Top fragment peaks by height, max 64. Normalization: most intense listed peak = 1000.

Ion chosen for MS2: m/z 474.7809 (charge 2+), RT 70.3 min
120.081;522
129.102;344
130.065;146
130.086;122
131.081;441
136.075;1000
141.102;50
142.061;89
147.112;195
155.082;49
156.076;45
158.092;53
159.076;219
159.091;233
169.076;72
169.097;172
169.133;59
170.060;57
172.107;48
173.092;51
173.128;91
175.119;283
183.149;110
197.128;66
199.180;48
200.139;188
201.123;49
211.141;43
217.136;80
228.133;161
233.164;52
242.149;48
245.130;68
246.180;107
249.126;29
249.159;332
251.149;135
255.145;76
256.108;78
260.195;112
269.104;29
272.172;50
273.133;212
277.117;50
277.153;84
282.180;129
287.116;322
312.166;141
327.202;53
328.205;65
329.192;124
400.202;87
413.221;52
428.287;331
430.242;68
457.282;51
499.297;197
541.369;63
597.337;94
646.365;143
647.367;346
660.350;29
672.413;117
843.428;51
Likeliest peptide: YLMLPALK 99%
Mods: none; Mass error: -4.4 ppm; Intensity explained: 32%; Bond coverage: 5 of 7; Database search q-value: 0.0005; Species: Mus musculus; Stretches of unproven order: Y1-L2, P5-A6
Fragment ions: y1 147.112 | y2 260.195 | y4 428.287 | y5 541.369 | y6 672.413 | b2 277.153 | y1-H2O 129.102 | y1-NH3 130.086 | a2 249.159 | int(LPA) 282.180 | int(MLPA) 413.221 | imm(Y) 136.075

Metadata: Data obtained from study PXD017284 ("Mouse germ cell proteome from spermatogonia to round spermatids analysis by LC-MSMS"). organism=Mus musculus. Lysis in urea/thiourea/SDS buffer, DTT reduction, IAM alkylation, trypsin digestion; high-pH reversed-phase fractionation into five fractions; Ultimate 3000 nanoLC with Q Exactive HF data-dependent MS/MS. The sample: material: male germ cells; fraction: fraction 5. Digestion enzyme: trypsin. Instrument = Q Exactive HF; fragmentation = HCD.